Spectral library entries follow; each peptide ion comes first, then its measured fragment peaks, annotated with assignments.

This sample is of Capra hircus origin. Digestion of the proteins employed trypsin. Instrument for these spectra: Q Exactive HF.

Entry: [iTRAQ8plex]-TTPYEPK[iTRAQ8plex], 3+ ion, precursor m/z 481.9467
> mz=102.055, ab=66, id=imm. E
> mz=110.071, ab=21
> mz=136.076, ab=29, id=imm. Y
> mz=139.087, ab=13
> mz=141.091, ab=18
> mz=141.103, ab=13
> mz=145.101, ab=27
> mz=147.109, ab=33
> mz=149.117, ab=11
> mz=153.108, ab=38
> mz=159.104, ab=13
> mz=163.097, ab=22
> mz=163.112, ab=13
> mz=165.118, ab=11
> mz=175.119, ab=23
> mz=201.182, ab=59
> mz=203.184, ab=41
> mz=205.191, ab=17
> mz=215.122, ab=11
> mz=218.177, ab=14
> mz=219.193, ab=38
> mz=221.194, ab=32
> mz=223.201, ab=14
> mz=233.129, ab=58
> mz=236.145, ab=12
> mz=261.123, ab=28
> mz=274.688, ab=80, id=y2++
> mz=305.208, ab=24
> mz=362.228, ab=18
> mz=388.244, ab=53
> mz=406.257, ab=34, id=b1
> mz=445.262, ab=19
> mz=451.315, ab=100, id=y1
> mz=463.279, ab=31
> mz=471.285, ab=20
> mz=489.294, ab=87, id=b2-H2O
> mz=507.305, ab=85, id=b2
> mz=548.368, ab=99, id=y2
> mz=739.422, ab=21
> mz=767.427, ab=17
Estimated confidence: high, 95%

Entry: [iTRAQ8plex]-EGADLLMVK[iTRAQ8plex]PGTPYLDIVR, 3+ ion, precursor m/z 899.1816
> mz=104.053, ab=16, id=imm. M
> mz=136.076, ab=9, id=imm. Y
> mz=139.086, ab=11
> mz=141.092, ab=15
> mz=141.104, ab=11
> mz=145.100, ab=19
> mz=147.109, ab=29
> mz=149.117, ab=9
> mz=155.081, ab=8, id=internal-PG
> mz=163.111, ab=10
> mz=175.119, ab=45, id=y1
> mz=201.181, ab=36
> mz=203.185, ab=43
> mz=205.191, ab=23
> mz=219.192, ab=28
> mz=221.195, ab=19
> mz=223.201, ab=13
> mz=227.420, ab=23
> mz=305.211, ab=19, id=whole tag
> mz=387.273, ab=56, id=y3
> mz=418.294, ab=27
> mz=434.250, ab=48, id=b1
> mz=489.236, ab=14, id=internal-PYLD
> mz=490.232, ab=8
> mz=491.271, ab=17, id=b2
> mz=534.317, ab=10, id=a3
> mz=602.317, ab=9, id=internal-PYLDI
> mz=677.337, ab=76, id=b4
> mz=783.953, ab=15
> mz=790.423, ab=50, id=b5
> mz=875.503, ab=38, id=y7
> mz=903.503, ab=50, id=b6
> mz=956.509, ab=8
> mz=1033.558, ab=14, id=y9
> mz=1034.552, ab=40, id=b7
> mz=1113.612, ab=9, id=y10-NH3
> mz=1130.619, ab=100, id=y10
> mz=1150.632, ab=9
> mz=1196.664, ab=10
> mz=2053.539, ab=8
Estimated confidence: very high, 99%